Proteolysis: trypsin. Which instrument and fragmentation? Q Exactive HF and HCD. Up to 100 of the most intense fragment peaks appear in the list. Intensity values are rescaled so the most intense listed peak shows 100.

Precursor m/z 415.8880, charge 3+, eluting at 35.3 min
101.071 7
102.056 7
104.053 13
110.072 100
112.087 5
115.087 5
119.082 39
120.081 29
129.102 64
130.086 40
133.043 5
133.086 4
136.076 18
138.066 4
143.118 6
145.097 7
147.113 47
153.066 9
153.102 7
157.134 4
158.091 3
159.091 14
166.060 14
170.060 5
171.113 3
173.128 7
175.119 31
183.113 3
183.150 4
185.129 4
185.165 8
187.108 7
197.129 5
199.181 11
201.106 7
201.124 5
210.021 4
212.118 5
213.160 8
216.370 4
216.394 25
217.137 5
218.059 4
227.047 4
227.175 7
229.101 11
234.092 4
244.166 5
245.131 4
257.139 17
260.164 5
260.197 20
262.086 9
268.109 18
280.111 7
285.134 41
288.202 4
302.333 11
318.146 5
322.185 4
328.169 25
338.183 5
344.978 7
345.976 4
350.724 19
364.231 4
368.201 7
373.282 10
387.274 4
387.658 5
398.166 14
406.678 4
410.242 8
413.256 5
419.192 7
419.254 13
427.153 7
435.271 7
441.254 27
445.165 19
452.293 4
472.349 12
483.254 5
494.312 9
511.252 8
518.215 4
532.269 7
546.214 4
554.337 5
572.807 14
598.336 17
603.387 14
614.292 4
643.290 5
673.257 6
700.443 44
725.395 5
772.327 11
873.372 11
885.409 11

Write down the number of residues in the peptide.
10 amino acid residues.

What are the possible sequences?
TC(+57.02)FHPMVLIK [99%]

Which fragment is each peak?
104.053 imm(M); 110.072 imm(H); 120.081 imm(F); 129.102 y1-18; 130.086 y1-17; 133.043 imm(C(cam)); 147.113 y1; 234.092 a2; 260.197 y2; 262.086 b2; 328.169 PMV internal; 350.724 y6^2; 373.282 y3; 387.658 b6^2; 419.254 y7^2; 441.254 PMVL internal; 445.165 C(+57.02)FH internal; 472.349 y4; 518.215 a4; 546.214 b4; 554.337 PMVLI internal; 572.807 y9^2; 603.387 y5; 700.443 y6; 873.372 b7

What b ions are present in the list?
b2, b4, b6 and b7.

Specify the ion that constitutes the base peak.
m/z 110.072 is labelled imm(H), which refers to the immonium ion of histidine.

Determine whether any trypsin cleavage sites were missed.
Missed cleavages: none.

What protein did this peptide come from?
CBS domain-containing protein (QR46_0711, A0A132NYY7), residues 112 to 121.